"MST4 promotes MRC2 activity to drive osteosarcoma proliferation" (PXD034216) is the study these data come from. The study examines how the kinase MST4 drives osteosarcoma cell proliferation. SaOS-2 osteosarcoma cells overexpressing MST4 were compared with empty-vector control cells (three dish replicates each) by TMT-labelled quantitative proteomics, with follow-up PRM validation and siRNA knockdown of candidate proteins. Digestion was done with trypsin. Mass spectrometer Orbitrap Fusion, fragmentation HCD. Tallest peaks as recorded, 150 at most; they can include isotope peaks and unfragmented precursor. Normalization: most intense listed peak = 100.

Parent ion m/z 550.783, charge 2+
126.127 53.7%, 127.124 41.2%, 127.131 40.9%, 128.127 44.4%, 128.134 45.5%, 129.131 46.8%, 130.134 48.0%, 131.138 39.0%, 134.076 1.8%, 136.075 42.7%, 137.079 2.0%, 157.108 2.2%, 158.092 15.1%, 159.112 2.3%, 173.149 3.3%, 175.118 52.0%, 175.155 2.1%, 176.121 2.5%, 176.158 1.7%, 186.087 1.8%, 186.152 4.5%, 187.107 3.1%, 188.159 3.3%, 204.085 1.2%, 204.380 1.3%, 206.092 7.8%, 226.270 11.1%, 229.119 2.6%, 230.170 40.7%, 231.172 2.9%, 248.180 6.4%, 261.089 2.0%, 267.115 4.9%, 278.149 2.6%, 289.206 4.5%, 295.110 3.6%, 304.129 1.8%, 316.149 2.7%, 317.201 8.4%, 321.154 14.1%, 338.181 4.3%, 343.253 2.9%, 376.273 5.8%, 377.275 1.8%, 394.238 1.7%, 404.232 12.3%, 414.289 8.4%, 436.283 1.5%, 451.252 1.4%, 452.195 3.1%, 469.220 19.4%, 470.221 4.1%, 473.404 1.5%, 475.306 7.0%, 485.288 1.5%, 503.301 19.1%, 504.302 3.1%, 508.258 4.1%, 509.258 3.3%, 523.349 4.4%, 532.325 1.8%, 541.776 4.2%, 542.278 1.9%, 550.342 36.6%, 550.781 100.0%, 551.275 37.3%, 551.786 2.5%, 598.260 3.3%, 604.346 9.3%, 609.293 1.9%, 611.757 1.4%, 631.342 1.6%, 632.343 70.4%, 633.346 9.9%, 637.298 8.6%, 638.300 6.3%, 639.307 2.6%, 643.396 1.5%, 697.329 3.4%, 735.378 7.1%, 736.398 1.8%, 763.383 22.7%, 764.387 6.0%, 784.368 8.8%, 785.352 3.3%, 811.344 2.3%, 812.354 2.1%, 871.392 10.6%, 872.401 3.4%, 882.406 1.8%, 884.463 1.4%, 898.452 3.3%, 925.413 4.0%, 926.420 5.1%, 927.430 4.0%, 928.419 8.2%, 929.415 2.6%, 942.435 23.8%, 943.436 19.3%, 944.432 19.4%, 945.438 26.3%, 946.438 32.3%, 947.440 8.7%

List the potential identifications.
(tmt)-SSVEMYR [0.99]

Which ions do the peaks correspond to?
| m/z | ion |
|---|---|
| 550.78 | precursor^2 |
| 632.34 | b4 |
| 126.13 | reporter ion |
| 175.12 | y1 |
| 130.13 | reporter ion |
| 129.13 | reporter ion |
| 128.13 | reporter ion |
| 128.13 | reporter ion |
| 136.08 | Imm-Y |
| 127.12 | reporter ion |
| 127.13 | reporter ion |
| 230.17 | intact tag |
| 131.14 | reporter ion |
| 763.38 | b5 |
| 469.22 | y3 |
| 503.30 | b3 |
| 158.09 | y1-NH3 |
| 321.15 | y2-NH3 |
| 404.23 | b2 |
| 633.35 | b4 isotope |
| 604.35 | a4 |
| 784.37 | y6 |
| 317.20 | b1 |
| 475.31 | a3 |
| 764.39 | b5 isotope |
| 267.12 | MY-CO internal |
| 289.21 | a1 |
| 338.18 | y2 |
| 541.78 | precursor-H2O^2 |
| 470.22 | y3 isotope |
| 295.11 | MY internal |
| 697.33 | y5 |
| 598.26 | y4 |
| 187.11 | SV internal |
| 452.20 | y3-NH3 |
| 504.30 | b3 isotope |
| 231.17 | intact tag isotope |
| 316.15 | SVE internal |
| 229.12 | VE internal |
| 176.12 | y1 isotope |
| 159.11 | SV-CO internal |
| 157.11 | y1-H2O |
| 261.09 | EM internal |
| 137.08 | Imm-Y isotope |
| 542.28 | precursor-H2O^2 isotope |
| 485.29 | b3-H2O |

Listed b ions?
b1, b2, b3, b4 and b5.

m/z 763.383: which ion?
The identity of the m/z 763.383 peak is b5: the first 5 residues (SSVEM), charge 1+.

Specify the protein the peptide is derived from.
1-phosphatidylinositol 4,5-bisphosphate phosphodiesterase beta-1 (PLCB1, Q9NQ66), residues 344 to 350 (other genes whose proteins hold it: 2).

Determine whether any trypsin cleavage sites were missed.
None were missed.